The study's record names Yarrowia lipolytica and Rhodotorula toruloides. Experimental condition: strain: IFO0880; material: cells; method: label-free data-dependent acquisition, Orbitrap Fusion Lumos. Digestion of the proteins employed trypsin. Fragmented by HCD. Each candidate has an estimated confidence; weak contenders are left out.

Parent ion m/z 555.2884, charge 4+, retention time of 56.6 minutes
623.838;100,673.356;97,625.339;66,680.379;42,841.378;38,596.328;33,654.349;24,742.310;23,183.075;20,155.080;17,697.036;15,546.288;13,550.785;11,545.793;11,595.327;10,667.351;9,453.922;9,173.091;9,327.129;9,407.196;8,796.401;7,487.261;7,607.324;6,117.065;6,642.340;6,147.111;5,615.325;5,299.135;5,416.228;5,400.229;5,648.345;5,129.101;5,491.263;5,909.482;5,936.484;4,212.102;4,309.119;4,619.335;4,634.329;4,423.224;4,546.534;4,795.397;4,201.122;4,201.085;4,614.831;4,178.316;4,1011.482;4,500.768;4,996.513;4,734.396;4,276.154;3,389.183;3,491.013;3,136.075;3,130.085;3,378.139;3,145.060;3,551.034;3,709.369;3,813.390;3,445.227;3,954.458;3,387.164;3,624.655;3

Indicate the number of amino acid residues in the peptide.
20 residues long.

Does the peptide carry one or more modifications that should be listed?
None.

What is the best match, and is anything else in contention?
EAGSSGRDVLGVFRVHQFEK
ID confidence: confident, 99%

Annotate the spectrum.
| m/z | ion |
|---|---|
| 117.065 | internal-GS-CO |
| 129.101 | y1-H2O |
| 130.085 | y1-NH3 |
| 145.060 | internal-GS |
| 147.111 | y1 |
| 173.091 | a2 |
| 183.075 | b2-H2O |
| 201.085 | b2 |
| 276.154 | y2 |
| 327.129 | b4-H2O |
| 416.228 | y10+++ |
| 423.224 | y3 |
| 453.922 | y11+++ |
| 491.013 | y17++++ |
| 491.263 | y17++++ iso1 |
| 545.793 | y8++ |
| 550.785 | parent-H2O++++ |
| 551.034 | parent-NH3++++ |
| 595.327 | y9++ |
| 596.328 | y15+++ |
| 614.831 | y10-H2O++ |
| 615.325 | y10-NH3++ |
| 623.838 | y10++ |
| 625.339 | y16+++ |
| 654.349 | y17+++ |
| 673.356 | y18+++ |
| 680.379 | y11++ |
| 697.036 | y19+++ |
| 742.310 | b8-H2O |
| 841.378 | b9-H2O |
| 954.458 | b10-H2O |
| 1011.482 | b11-H2O |